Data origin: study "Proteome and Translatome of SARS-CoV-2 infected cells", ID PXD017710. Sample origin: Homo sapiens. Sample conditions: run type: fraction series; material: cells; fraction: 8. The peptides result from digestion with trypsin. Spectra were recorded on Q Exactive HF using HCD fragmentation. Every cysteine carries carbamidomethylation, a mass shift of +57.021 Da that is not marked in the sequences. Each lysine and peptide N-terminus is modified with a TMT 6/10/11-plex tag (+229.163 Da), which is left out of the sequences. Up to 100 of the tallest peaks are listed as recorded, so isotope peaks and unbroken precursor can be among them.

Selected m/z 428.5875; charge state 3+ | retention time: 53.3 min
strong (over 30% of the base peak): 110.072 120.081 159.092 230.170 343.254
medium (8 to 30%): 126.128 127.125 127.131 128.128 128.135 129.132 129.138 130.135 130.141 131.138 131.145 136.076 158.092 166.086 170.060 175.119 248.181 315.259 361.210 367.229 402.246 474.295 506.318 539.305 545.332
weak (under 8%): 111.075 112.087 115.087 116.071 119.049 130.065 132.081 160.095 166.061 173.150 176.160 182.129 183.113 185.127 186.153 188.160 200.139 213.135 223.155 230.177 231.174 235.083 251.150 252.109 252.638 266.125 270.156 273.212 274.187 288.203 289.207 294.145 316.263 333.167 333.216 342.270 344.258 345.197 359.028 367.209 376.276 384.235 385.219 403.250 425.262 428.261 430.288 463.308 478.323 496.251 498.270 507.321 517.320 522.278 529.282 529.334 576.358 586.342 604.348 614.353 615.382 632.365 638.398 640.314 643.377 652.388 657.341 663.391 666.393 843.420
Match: MLASLNHIR
Probability correct: 99%
Also possible: -
Modifications: only the fixed ones
Monoisotopic mass: 1282.7383 Da
Share of listed intensity explained: 49%
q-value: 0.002
Taxon: Homo sapiens
Neutral mass: 1282.741 Da
Residues whose order the peaks leave open: none
Fragment ions: y(1) = 175.119; y(2) = 288.203; y(3) = 425.262; y(3)++ = 213.135; y(4) = 539.305; y(4)++ = 270.156; y(5) = 652.388; b(1) = 361.210; b(2) = 474.295; b(3) = 545.332; b(4) = 632.365; y(1)-NH3 = 158.092; y(4)-NH3 = 522.278; b(4)-H2O = 614.353; a(1) = 333.216; H immonium = 110.072; R-NH3 immonium = 112.087; whole tag = 230.170; tag reporter = 126.128; tag reporter = 127.125; tag reporter = 127.131; tag reporter = 128.128; tag reporter = 128.135; tag reporter = 129.132; tag reporter = 129.138; tag reporter = 130.135; tag reporter = 130.141; tag reporter = 131.138; tag reporter = 131.145; H immonium 13C = 111.075; whole tag 13C = 231.174